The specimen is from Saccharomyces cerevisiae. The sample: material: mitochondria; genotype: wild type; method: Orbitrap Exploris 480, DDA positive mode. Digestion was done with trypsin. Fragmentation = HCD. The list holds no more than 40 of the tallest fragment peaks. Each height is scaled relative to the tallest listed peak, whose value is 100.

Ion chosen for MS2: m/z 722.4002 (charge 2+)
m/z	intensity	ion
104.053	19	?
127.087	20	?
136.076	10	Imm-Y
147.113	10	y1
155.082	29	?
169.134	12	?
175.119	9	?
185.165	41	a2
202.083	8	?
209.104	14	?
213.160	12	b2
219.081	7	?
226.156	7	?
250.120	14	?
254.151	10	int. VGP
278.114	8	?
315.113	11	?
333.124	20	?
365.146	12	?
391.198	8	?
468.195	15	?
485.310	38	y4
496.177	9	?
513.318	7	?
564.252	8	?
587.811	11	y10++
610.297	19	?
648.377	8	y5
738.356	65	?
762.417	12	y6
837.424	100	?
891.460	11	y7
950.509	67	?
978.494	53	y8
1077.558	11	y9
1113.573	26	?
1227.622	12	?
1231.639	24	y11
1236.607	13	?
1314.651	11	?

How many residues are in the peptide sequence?
Residues: 13.

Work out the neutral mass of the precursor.
From (m/z − 1.00728) × 2 we get 1442.786 Da.

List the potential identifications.
1. LVGPVSENYPLQK (very strong, 99%)
Apparently also in the isolation window: MSNYLVQNYGTR (2+, m/z 723.35): y1 175.12, b2 219.08, b3 333.12, y5 610.30, y6 738.36, y7 837.42, y8 950.51, y9 1113.57, y10 1227.62, y11 1314.65